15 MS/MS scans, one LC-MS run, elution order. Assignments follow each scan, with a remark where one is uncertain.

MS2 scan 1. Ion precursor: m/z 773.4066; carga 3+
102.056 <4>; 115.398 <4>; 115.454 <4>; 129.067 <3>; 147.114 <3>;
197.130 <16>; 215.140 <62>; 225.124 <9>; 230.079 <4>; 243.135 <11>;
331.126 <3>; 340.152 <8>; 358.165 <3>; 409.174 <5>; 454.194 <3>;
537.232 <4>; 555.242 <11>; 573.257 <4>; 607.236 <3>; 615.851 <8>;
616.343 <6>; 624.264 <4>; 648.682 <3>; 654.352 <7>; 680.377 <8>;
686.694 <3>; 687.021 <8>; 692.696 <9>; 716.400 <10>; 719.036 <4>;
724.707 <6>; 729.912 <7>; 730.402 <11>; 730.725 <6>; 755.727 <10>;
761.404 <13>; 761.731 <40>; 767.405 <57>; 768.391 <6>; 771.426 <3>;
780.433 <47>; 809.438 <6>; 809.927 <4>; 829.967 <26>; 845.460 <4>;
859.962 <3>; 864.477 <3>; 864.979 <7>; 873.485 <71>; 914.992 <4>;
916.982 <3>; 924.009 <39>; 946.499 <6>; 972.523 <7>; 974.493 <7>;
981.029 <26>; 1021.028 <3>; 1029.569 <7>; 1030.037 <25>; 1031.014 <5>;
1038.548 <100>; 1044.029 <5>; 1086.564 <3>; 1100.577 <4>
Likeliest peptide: EIDNTSVTVERKTEGGREVAK
Confidence: firm
Chemical formula: C95H164N30O37 | Error: +4.6 ppm | Bonds covered: 13 of 20 | From protein: Electron transfer flavoprotein small subunit (DEACI_2541, A0A8S0WZA0)
Peak labels:
a1+	102.056
y1+	147.114
a2+	215.140
b2-H2O+	225.124
int DN	230.079
b2+	243.135
int DNT	331.126
b3-H2O+	340.152
b3+	358.165
b4-H2O+	454.194
b5-H2O+	555.242
b5+	573.257
y11++	615.851
y18+++	654.352
y12++	680.377
y19+++	692.696
y7+	716.400
y13++	729.912
precursor-H2O+++	767.405
y14-H2O++	771.426
y14++	780.433
y15++	829.967
y8+	845.460
y16-H2O++	864.477
y16-NH3++	864.979
y16++	873.485
y17-H2O++	914.992
y17++	924.009
y9+	946.499
y18-NH3++	972.523
y18++	981.029
y19-NH3++	1030.037
y19++	1038.548
b20++	1086.564

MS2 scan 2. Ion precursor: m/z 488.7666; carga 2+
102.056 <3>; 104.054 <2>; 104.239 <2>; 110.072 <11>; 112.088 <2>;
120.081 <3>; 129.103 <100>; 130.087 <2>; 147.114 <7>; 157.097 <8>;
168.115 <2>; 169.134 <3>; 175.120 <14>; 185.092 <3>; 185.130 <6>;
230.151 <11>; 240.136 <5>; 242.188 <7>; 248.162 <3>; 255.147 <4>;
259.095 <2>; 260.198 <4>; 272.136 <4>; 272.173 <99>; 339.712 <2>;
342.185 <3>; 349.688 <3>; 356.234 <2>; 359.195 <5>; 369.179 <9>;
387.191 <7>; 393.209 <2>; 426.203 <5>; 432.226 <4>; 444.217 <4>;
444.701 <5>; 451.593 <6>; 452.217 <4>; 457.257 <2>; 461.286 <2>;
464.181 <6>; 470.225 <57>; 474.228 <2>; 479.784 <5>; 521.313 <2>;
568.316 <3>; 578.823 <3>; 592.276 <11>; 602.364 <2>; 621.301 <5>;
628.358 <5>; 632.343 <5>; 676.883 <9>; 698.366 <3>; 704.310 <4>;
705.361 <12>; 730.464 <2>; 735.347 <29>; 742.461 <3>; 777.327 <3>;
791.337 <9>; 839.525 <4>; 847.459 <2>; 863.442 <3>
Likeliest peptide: IKNSFDPR
Confidence: firm
Chemical formula: C43H69N13O13 | Error: +5.0 ppm | Bonds covered: 5 of 7 | From protein: CO dehydrogenase flavoprotein-like, FAD-binding, subdomain 2 (DEACI_0105, A0A8S0WDR4)
Peak labels:
imm. R-NH3	112.088
imm. F	120.081
y1+	175.120
b2+	242.188
y2-NH3+	255.147
y2+	272.173
b3+	356.234
y7++	432.226
int NSFD	464.181
y5+	621.301
b6+	705.361
y6+	735.347
y7+	863.442

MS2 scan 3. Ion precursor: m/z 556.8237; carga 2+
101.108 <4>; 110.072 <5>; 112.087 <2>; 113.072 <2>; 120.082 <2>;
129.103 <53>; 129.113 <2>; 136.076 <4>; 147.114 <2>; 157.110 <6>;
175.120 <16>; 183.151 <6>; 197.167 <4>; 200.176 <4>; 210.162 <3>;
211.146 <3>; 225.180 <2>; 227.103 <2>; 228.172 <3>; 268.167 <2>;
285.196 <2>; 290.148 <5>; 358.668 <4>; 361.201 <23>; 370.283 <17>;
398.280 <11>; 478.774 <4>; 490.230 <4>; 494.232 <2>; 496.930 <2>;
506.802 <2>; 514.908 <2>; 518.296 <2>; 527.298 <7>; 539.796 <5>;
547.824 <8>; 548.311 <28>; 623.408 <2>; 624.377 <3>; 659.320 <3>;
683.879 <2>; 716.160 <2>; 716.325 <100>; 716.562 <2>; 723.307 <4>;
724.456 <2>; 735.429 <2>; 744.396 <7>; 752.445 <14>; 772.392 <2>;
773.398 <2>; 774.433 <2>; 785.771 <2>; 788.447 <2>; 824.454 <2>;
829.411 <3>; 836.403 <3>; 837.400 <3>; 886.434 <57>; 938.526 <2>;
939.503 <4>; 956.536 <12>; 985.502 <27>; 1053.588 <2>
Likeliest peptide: RPAGLKEWR
Confidence: firm
Chemical formula: C50H81N17O12 | Error: +7.0 ppm | Bonds covered: 5 of 8 | From protein: 4Fe-4S ferredoxin iron-sulfur binding domain protein (DEACI_2581, A0A8S0WZM8)
Peak labels:
imm. K	101.108
imm. R-NH3	112.087
a1+	129.113
y1-H2O+	157.110
y1+	175.120
y2+	361.201
y8++	478.774
precursor-H2O++	547.824
precursor-NH3++	548.311
b6+	623.408
a7+	724.456
b7+	752.445
y6+	788.447
b8+	938.526
y8-NH3+	939.503
y8+	956.536
Further peaks fit a co-eluting peptide: KVGIPEAEDR, charge 2, m/z 557.30; its peaks: b2+ 228.172, b3+ 285.196, y2+ 290.148, b4+ 398.280, y4+ 490.230, b6+ 624.377, y6+ 716.325, b8+ 824.454, y7+ 829.411, y8+ 886.434, y9+ 985.502

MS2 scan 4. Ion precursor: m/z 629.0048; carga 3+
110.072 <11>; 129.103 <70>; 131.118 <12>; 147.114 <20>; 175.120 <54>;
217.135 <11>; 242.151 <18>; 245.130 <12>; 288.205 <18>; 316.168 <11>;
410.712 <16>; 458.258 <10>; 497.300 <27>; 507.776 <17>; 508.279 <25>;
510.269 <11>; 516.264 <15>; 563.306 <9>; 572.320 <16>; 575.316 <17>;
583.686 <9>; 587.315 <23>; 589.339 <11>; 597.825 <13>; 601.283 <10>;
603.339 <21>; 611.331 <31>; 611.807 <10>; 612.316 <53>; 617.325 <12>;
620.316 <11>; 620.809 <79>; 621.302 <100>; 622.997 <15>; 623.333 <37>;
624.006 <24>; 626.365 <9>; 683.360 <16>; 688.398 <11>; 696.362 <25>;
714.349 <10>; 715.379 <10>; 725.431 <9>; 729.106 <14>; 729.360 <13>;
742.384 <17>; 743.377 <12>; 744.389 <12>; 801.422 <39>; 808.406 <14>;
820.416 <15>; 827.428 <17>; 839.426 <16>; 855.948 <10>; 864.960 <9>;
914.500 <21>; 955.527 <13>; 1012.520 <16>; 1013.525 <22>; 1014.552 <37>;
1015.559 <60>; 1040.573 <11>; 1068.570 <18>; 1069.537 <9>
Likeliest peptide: LRGEIGVENASGEEIRR
Confidence: good
Chemical formula: C77H133N27O28 | Error: +6.0 ppm | Bonds covered: 6 of 16 | From protein: Ribonuclease M5 (rnmV, A0A8S0XUZ1)
Peak labels:
y1+	175.120
y9++	516.264
precursor-H2O+++	622.997
precursor-NH3+++	623.333
b6+	626.365
y13++	715.379
b7+	725.431
y6-NH3+	742.384
y15++	808.406
b16++	855.948
y9-H2O+	1013.525

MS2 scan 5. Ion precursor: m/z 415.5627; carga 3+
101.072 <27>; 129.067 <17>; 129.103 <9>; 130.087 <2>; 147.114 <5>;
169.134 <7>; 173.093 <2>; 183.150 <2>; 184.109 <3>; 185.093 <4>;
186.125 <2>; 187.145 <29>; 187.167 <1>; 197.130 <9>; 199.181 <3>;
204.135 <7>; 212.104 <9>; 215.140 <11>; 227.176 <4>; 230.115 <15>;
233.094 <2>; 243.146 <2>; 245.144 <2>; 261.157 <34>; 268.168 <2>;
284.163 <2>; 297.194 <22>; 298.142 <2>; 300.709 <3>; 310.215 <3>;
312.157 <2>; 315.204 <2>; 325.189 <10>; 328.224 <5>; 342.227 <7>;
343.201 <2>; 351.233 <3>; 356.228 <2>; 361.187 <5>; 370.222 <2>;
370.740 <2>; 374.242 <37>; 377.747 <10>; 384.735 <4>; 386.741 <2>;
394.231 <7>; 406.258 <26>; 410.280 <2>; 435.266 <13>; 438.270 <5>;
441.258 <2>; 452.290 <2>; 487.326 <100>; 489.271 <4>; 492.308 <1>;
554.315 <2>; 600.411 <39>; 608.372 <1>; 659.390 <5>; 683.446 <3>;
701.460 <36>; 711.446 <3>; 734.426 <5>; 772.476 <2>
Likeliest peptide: M[+15.9949]DLPLGIKGER
Confidence: fair
Peak labels:
y4++	245.144
b3-CH4SO+	312.157
y3+	361.187
y7++	386.741
precursor-CH4SO+++	394.231
y8++	435.266
y6+	659.390
y7+	772.476
Further peaks fit a co-eluting peptide: GATILLGGK, charge 2, m/z 415.26; its peaks: b2+ 129.067, y1+ 147.114, y2+ 204.135, b3+ 230.115, y3+ 261.157, b4+ 343.201, y4+ 374.242, y5+ 487.326, y6+ 600.411, y7+ 701.460

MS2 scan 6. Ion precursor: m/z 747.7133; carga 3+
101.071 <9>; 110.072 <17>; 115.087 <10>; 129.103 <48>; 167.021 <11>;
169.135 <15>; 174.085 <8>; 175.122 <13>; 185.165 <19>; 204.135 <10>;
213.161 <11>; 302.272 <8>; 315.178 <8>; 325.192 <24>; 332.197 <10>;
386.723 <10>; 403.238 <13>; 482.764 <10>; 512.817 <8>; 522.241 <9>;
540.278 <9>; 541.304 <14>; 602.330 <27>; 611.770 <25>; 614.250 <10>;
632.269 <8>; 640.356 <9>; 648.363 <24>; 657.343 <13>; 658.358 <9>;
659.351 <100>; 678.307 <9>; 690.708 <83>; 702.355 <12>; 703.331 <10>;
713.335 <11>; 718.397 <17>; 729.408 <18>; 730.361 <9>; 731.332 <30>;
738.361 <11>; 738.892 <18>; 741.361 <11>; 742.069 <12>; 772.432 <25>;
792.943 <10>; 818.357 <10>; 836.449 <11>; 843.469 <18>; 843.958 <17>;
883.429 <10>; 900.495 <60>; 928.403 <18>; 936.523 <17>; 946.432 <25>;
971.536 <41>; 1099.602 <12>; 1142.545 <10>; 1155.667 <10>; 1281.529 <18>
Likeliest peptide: GETDTAGVSGAPVQAGAIGAQAQGK
Confidence: firm
Chemical formula: C92H153N29O36 | Error: +6.6 ppm | Bonds covered: 14 of 24 | From protein: Glycosyl transferase group 1 (DEACI_0251, A0A8S0Y1L7)
Peak labels:
imm. Q	101.071
y1-H2O+	129.103
y2+	204.135
int PVQ	325.192
y3+	332.197
y8++	386.723
y4+	403.238
y6+	602.330
b7-H2O+	614.250
b7+	632.269
y14++	648.363
y7+	659.351
a8+	703.331
b8+	731.332
y8+	772.432
b9+	818.357
y9+	843.469
y10+	900.495
b11-H2O+	928.403
b11+	946.432
y11+	971.536
y12+	1099.602
b13+	1142.545

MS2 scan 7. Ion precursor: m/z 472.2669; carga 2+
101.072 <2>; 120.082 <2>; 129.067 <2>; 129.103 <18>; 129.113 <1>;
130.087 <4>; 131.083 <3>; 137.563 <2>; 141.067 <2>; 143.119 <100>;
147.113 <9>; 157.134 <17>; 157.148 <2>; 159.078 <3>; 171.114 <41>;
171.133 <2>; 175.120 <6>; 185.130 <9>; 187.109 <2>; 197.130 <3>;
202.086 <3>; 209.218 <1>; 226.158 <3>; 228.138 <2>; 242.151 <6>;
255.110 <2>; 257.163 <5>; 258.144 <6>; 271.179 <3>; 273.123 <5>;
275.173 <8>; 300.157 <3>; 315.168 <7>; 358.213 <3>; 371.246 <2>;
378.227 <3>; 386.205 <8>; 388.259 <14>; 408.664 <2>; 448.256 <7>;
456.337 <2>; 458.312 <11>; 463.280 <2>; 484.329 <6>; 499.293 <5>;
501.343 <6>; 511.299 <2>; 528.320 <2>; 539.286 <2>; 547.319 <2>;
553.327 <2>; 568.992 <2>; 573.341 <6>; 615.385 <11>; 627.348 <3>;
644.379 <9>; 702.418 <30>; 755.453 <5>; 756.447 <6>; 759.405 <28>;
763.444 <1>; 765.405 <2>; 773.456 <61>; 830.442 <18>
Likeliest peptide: LADADGILR
Confidence: firm
Chemical formula: C40H70N12O14 | Error: +6.1 ppm | Bonds covered: 6 of 8 | From protein: N-acetylmuramic acid 6-phosphate etherase (murQ, A0A8S0W459)
Peak labels:
imm. R	129.113
a2+	157.134
y1+	175.120
b2+	185.130
y2-NH3+	271.179
b3+	300.157
y4+	458.312
y5+	573.341
y6-NH3+	627.348
y6+	644.379
y7+	759.405
y8+	830.442
Further peaks fit a co-eluting peptide: GLASNILQK, charge 2, m/z 472.29; its peaks: y1+ 147.113, b2+ 171.114, b3+ 242.151, y2+ 275.173, y3+ 388.259, y4+ 501.343, y5+ 615.385, y6+ 702.418, y7+ 773.456

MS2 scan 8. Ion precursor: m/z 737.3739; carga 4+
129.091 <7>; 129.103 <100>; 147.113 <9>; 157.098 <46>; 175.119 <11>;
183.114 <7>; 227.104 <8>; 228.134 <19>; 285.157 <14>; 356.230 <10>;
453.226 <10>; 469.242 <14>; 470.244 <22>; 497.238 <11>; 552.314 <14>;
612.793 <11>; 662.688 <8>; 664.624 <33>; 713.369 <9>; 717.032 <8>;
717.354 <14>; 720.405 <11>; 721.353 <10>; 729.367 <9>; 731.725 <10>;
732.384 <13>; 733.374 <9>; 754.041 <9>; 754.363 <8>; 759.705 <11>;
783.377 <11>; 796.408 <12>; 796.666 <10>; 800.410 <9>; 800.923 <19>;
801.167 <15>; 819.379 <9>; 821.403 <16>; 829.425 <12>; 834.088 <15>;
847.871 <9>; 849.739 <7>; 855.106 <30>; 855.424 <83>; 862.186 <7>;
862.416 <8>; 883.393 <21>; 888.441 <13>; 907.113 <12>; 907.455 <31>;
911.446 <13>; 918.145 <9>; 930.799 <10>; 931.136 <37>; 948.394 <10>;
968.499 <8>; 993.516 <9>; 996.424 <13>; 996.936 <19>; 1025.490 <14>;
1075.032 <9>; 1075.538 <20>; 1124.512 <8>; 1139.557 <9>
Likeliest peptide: GVAGVTNAQVDLGKNEAVVSGSAGRDEM[+15.9949]AK
Confidence: good
Chemical formula: C120H204N38O46S | Error: +5.2 ppm | Bonds covered: 11 of 29 | From protein: Heavy-metal-associated domain (DEACI_1059, A0A8S0XAW4)
Peak labels:
a2+	129.103
y1+	147.113
b2+	157.098
b3+	228.134
b4+	285.157
y21+++	717.032
y22+++	759.705
y23+++	783.377
y24+++	821.403
y27+++	907.113
y27+++ isotope	907.455
y18++	911.446
y28+++	930.799
y20++	1025.490
y21++	1075.032
y21++ isotope	1075.538
y11+	1124.512

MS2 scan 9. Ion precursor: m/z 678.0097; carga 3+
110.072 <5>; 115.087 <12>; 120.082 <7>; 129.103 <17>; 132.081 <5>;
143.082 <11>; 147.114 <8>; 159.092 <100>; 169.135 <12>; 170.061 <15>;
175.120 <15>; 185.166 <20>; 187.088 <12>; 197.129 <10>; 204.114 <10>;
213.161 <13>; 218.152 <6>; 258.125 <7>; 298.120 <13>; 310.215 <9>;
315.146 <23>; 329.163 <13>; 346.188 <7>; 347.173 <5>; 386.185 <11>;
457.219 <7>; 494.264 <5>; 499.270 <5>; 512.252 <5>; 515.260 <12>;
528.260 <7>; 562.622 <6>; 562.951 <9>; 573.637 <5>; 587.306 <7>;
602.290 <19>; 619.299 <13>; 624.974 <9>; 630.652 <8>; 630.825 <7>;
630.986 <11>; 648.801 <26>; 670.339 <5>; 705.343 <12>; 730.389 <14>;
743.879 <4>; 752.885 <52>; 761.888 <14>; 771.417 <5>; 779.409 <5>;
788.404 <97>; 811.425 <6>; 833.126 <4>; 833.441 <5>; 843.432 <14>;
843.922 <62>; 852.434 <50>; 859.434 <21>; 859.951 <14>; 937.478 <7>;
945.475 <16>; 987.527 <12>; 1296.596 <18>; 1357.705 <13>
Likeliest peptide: AAWQAFPSWKEKSPQDR
Confidence: firm
Chemical formula: C93H134N26O26 | Error: +5.4 ppm | Bonds covered: 12 of 16 | From protein: Aldehyde dehydrogenase B (DEACI_0771, A0A8S0WW96)
Peak labels:
a2+	115.087
imm. F	120.082
b2+	143.082
imm. W	159.092
y1+	175.120
int AW	258.125
int WQ	315.146
b3+	329.163
int QAF	347.173
int AWQ	386.185
b4+	457.219
y8++	494.264
int PSWK	499.270
y4+	515.260
b5+	528.260
y5+	602.290
y15+++	630.652
y10++	630.825
y15+++ isotope	630.986
y11-H2O++	670.339
y6+	730.389
y12-H2O++	743.879
y12++	752.885
y13++	788.404
y14-H2O++	843.432
y14-NH3++	843.922
y14++	852.434
y7+	859.434
y15++	945.475
y8+	987.527
y11+	1357.705

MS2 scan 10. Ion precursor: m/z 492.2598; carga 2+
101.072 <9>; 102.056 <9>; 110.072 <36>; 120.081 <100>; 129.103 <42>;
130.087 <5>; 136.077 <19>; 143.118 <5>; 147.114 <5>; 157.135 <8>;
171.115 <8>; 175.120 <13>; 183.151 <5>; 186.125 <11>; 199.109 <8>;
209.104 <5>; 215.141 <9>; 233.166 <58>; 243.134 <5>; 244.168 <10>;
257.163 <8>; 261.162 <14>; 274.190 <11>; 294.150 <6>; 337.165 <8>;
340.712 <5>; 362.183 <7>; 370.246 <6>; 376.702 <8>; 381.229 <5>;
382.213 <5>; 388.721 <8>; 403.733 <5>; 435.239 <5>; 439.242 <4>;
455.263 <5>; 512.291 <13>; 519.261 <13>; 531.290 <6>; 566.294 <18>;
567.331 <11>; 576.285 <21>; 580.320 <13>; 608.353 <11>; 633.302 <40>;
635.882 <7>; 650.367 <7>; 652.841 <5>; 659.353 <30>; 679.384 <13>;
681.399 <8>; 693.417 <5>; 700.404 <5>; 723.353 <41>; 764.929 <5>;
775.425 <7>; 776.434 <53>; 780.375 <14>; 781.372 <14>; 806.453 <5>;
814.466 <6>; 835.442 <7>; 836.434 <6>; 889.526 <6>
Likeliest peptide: FIFGPQM[+15.9949]K
Confidence: firm
Chemical formula: C47H70N10O11S | Error: +10.6 ppm | Bonds covered: 6 of 7 | From protein: DegT/DnrJ/EryC1/StrS aminotransferase family (DEACI_0259, A0A8S0VVJ4)
Peak labels:
imm. Q	101.072
imm. F	120.081
y1-H2O+	129.103
y1-NH3+	130.087
y1+	147.114
a2+	233.166
b2+	261.162
y2+	294.150
y6++	362.183
y4-CH4SO+	455.263
y4+	519.261
y5+	576.285
y6-CH4SO+	659.353
y6+	723.353
y7+	836.434

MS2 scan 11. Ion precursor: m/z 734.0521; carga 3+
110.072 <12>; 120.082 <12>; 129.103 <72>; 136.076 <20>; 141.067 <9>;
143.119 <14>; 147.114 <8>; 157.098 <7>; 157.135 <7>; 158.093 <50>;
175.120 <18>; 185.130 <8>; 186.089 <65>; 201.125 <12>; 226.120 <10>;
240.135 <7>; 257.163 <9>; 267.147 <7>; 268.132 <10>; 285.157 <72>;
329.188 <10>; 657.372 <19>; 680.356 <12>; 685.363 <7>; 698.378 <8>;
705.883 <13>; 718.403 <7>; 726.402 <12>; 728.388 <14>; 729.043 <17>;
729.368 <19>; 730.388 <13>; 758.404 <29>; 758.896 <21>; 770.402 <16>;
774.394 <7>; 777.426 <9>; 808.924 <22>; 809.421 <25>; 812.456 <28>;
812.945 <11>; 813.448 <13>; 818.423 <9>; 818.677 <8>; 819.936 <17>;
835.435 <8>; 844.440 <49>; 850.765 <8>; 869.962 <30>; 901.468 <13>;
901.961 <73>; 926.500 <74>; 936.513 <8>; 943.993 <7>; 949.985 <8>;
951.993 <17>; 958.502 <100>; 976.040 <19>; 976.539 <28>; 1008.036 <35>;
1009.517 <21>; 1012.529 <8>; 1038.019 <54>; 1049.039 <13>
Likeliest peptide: NAVLDATGVAFNRLPM[+15.9949]NPQR
Confidence: good
Chemical formula: C94H154N30O29S | Error: +5.7 ppm | Bonds covered: 8 of 19 | From protein: Aldehyde oxidase and xanthine dehydrogenase, a/b hammerhead domain protein (DEACI_0301, A0A8S0W9Z3)
Peak labels:
imm. F	120.082
int GV-CO	129.103
int GV	157.098
a2+	158.093
y1+	175.120
b2+	186.089
int PQ	226.120
a3+	257.163
b3-H2O+	267.147
b3-NH3+	268.132
b3+	285.157
y11++	680.356
b7+	685.363
y13-CH4SO++	726.402
precursor-NH3+++	728.388
y13++	758.404
y14++	808.924
y14++ isotope	809.421
b16-NH3++	835.435
y15++	844.440
y16-CH4SO++	869.962
y16++	901.961
y17-CH4SO++	926.500
y17-NH3++	949.985
y17++	958.502
y18-CH4SO++	976.040
y18-CH4SO++ isotope	976.539
y18++	1008.036

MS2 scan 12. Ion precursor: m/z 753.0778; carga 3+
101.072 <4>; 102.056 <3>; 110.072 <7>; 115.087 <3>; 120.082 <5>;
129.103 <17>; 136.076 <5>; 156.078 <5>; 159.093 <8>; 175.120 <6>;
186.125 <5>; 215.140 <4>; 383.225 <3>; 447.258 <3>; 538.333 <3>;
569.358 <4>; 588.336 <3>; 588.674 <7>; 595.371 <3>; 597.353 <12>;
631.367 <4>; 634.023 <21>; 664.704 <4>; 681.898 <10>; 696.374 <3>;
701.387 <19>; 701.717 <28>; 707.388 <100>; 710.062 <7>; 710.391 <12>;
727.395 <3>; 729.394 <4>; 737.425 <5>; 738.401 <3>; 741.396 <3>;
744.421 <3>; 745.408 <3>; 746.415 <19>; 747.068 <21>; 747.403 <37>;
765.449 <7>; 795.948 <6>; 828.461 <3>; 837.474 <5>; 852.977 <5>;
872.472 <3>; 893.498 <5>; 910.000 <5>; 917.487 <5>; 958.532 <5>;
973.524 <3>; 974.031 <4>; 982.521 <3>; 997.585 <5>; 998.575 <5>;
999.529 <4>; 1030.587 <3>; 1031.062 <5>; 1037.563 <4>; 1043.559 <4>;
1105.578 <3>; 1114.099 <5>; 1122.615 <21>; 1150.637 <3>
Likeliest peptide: ELDFNRYRNIVNQLGLRH
Confidence: tentative
Peak labels:
imm. Q	101.072
a1+	102.056
imm. H	110.072
imm. F	120.082
imm. Y	136.076
y1+	156.078
a2+	215.140
y5+	595.371
y15+++	634.023
precursor-H2O+++	747.068
precursor-NH3+++	747.403
y7+	837.474
b16++	973.524
b16++ isotope	974.031
y16-NH3++	999.529

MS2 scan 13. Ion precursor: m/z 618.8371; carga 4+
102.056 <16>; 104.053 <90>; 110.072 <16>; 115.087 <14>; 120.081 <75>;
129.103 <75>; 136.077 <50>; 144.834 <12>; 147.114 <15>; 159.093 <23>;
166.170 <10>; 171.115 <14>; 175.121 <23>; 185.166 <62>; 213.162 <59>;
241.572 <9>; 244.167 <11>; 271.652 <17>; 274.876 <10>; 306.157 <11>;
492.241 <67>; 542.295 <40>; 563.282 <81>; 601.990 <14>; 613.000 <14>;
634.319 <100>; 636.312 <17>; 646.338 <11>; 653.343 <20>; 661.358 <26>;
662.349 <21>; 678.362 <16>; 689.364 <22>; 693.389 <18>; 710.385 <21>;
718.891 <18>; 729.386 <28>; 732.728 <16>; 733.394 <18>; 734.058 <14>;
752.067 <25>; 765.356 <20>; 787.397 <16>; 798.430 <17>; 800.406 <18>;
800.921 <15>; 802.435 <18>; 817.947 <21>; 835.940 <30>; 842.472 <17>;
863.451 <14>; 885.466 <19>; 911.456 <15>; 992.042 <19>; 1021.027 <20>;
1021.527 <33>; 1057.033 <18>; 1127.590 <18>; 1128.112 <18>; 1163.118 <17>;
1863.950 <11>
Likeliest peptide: MVKDVHRDLQTIYALFPSGPGK
Confidence: good
Chemical formula: C112H178N30O31S | Error: +8.0 ppm | Bonds covered: 6 of 21 | From protein: DsrC-like domain (DEACI_0677, A0A8S0W1W2)
Peak labels:
imm. M	104.053
imm. H	110.072
imm. F	120.081
y1-H2O+	129.103
imm. Y	136.077
y1+	147.114
y6++	271.652
y6+	542.295
b11-H2O++	653.343
b11++	662.349
y7+	689.364
b12++	718.891
b14++	835.940
Further peaks fit a co-eluting peptide: IVVAYDKTGKPITTHDLEVDGAMAAWMR, charge 5, m/z 618.52; its peaks: y1+ 175.121, b2+ 213.162, y3+ 492.241, y4+ 563.282, y5+ 634.319, b6+ 661.358, y6+ 765.356

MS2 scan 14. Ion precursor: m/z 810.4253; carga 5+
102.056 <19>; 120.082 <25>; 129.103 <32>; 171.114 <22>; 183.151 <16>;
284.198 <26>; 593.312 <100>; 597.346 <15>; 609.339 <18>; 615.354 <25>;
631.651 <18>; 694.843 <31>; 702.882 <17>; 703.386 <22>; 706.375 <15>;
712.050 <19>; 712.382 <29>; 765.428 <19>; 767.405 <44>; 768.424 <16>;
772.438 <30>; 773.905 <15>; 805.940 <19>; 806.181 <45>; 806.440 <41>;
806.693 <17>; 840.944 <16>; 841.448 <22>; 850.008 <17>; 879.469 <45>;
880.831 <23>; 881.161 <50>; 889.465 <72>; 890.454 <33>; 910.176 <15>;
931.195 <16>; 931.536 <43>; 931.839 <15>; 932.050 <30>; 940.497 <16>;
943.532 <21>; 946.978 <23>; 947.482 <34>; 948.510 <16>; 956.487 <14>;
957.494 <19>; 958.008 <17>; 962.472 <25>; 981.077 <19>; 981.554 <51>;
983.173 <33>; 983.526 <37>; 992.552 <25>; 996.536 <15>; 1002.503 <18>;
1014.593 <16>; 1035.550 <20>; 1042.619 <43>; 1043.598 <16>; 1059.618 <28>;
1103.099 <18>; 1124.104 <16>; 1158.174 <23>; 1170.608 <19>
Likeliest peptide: FGSPLITNDGVTIAREIELEDPFENM[+15.9949]GAQLVKEVATK
Confidence: good
Chemical formula: C178H287N45O60S | Error: +9.6 ppm | Bonds covered: 9 of 36 | From protein: Chaperonin GroEL (groEL, A0A8S0XW11)
Peak labels:
imm. E	102.056
imm. F	120.082
y1-H2O+	129.103
y16+++	593.312
b6-H2O+	597.346
b6+	615.354
y17+++	631.651
y13++	702.882
y13++ isotope	703.386
y14++	767.405
y15++	840.944
y15++ isotope	841.448
y16++	889.465
y17++	946.978
y17++ isotope	947.482
b18-H2O++	948.510
b18++	957.494
y26+++	983.173
b10+	1002.503

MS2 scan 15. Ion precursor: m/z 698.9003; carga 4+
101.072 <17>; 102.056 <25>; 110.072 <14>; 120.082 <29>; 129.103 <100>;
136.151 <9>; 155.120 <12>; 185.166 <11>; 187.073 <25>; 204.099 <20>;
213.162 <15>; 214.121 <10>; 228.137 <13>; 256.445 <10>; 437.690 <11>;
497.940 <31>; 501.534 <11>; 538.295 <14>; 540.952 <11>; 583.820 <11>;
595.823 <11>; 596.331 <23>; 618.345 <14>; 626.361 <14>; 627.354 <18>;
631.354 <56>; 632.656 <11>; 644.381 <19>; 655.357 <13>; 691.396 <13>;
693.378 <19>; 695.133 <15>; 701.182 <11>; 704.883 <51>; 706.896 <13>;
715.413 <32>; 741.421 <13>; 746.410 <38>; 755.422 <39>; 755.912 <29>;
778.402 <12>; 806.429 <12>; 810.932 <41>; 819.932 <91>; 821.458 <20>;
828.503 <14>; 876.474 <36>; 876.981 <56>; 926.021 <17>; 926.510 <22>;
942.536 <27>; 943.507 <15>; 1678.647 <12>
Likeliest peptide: KVLADLAVHDAGAFTELVNLAKAQINA
Confidence: good
Chemical formula: C125H206N34O38 | Error: +17.5 ppm | Bonds covered: 10 of 26 | From protein: Large ribosomal subunit protein bL20 (rplT, A0A8S0W1U9)
Peak labels:
imm. Q	101.072
imm. E	102.056
imm. H	110.072
imm. F	120.082
int VL-CO	185.166
y2-NH3+	187.073
y2+	204.099
int VL	213.162
int VN	214.121
int NL	228.137
b12++	595.823
y6-NH3+	627.354
b13++	631.354
y6+	644.381
b20+++	693.378
b14++	704.883
y7+	715.413
b15-H2O++	746.410
b16-H2O++	810.932
b16++	819.932
y16-H2O++	821.458
y8+	828.503
b17++	876.474
b17++ isotope	876.981
b18++	926.021
y9+	942.536

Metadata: The sample was obtained from Acididesulfobacillus acetoxydans. Experimental condition: strain: DSM 29876; material: cells; medium: anoxic basal medium with glycerol and yeast extract; time: mid-exponential phase; treatment: sulfate as electron acceptor (20 mM sulfate). The protein sample was treated with trypsin for digestion. The peptide ions were fragmented by HCD; the mass spectrometer was Orbitrap Exploris 480.